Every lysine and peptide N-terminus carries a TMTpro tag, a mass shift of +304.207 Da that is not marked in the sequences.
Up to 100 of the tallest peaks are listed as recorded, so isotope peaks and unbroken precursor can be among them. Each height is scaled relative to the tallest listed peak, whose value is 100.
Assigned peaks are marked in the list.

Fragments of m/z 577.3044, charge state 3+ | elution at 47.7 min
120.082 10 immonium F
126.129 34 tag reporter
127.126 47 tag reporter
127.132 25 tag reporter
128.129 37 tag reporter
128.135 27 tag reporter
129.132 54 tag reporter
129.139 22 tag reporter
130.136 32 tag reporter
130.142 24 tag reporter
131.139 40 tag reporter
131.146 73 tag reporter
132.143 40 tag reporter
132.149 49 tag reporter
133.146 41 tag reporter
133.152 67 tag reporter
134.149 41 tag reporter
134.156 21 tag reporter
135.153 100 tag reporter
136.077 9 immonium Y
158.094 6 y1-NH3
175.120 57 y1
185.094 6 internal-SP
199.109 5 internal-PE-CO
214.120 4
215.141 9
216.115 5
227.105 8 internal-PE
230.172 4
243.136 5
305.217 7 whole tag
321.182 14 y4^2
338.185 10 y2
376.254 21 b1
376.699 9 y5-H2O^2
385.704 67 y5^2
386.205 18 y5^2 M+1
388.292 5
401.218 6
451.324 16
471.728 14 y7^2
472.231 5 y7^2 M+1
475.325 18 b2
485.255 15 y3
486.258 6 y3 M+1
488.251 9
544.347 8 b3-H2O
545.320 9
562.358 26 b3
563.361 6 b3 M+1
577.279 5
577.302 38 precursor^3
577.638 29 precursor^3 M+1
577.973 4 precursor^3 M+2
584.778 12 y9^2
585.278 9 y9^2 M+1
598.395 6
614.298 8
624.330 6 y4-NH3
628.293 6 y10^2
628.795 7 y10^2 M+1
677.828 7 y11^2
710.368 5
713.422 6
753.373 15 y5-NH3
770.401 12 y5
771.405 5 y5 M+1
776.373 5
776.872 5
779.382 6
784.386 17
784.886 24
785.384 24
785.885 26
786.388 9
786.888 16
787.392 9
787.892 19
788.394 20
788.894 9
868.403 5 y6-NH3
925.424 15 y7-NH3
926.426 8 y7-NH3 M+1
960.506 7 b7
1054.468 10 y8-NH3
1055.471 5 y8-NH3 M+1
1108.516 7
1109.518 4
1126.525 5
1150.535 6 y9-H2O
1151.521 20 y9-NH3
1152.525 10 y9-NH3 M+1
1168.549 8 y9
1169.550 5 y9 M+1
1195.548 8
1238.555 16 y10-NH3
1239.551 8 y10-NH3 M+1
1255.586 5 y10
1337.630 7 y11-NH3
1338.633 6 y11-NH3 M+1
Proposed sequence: AVSPEGDERFYR (0.99)
Modified residues: only the fixed ones
Matched intensity: 82%
Cleavages seen: 9 of 11
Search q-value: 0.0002
From protein: Rho GTPase-activating protein 32 (Arhgap32, Q811P8)
Residues: 1821-1832
Observed mass: 1728.891 Da

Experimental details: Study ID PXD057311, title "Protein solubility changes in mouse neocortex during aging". The sample was taken from Mus musculus. Experimental condition: run type: fraction series; material: neocortex; fraction: basic pH fraction 42. Protease: trypsin. Run on Orbitrap Exploris 480, fragmented with HCD.